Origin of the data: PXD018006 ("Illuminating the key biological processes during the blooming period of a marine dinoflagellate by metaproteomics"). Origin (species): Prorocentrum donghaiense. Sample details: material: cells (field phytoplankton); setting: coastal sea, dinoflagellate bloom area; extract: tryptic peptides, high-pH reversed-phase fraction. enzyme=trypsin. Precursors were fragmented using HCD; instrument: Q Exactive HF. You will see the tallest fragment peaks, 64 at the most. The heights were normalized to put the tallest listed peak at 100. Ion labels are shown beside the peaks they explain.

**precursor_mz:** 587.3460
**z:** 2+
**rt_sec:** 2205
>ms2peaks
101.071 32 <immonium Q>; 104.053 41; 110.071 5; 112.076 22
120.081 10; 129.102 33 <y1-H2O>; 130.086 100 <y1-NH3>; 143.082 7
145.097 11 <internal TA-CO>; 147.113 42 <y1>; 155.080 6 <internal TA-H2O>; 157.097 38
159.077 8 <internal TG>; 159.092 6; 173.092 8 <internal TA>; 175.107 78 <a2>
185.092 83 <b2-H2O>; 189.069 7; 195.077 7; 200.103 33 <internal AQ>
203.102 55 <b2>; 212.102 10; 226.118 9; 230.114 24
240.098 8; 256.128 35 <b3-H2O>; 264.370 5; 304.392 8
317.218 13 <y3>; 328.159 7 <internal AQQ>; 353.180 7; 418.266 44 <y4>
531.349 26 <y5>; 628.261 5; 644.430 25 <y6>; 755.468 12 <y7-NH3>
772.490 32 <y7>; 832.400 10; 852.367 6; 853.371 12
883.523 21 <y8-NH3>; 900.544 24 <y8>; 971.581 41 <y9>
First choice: TTAQQLLTGIK
P(correct): 99%
Mods: none
Formula: C51H92N14O17
Calculated monoisotopic mass: 1172.6765 Da
Error: +0.8 ppm
Cleavages seen: 8 of 10
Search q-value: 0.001
Order taken from the database: G9-I10